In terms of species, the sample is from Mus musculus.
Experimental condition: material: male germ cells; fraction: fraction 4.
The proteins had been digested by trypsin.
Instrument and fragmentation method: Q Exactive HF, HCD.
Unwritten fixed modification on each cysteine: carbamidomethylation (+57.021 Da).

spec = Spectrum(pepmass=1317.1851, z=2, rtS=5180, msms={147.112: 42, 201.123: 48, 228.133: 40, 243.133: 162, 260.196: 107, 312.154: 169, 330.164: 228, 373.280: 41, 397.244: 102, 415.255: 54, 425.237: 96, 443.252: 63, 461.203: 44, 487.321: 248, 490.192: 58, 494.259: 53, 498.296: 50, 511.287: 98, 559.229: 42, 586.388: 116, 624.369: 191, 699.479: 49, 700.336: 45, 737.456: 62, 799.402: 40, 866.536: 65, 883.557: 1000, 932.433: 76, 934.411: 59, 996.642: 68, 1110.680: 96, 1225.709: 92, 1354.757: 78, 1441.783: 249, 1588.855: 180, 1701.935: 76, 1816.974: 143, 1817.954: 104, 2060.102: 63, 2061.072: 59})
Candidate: LESLMGSVDLFSEDNIPSLVNILK (confidence 0.99)
Molecular formula: C117H193N27O39S
Calculated mass: 2632.3670 Da
Precursor mass error: -4.3 ppm
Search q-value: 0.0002
Organism: Mus musculus
Observed mass: 2632.356 Da
Stretches of unproven order: L1-E2, M5-V8, P17-S18
Fragment ions:
147.112,y1
201.123,int SL
228.133,int NI
243.133,b2
260.196,y2
312.154,b3-H2O
330.164,b3
373.280,y3
397.244,int PSLV
415.255,a4
425.237,b4-H2O
443.252,b4
461.203,int ESLM
487.321,y4
511.287,int PSLVN
586.388,y5
624.369,int PSLVNI
699.479,y6
700.336,b7-H2O
799.402,b8-H2O
866.536,y8-NH3
883.557,y8
932.433,b9
996.642,y9
1110.680,y10
1225.709,y11
1354.757,y12
1441.783,y13
1588.855,y14
1701.935,y15
1816.974,y16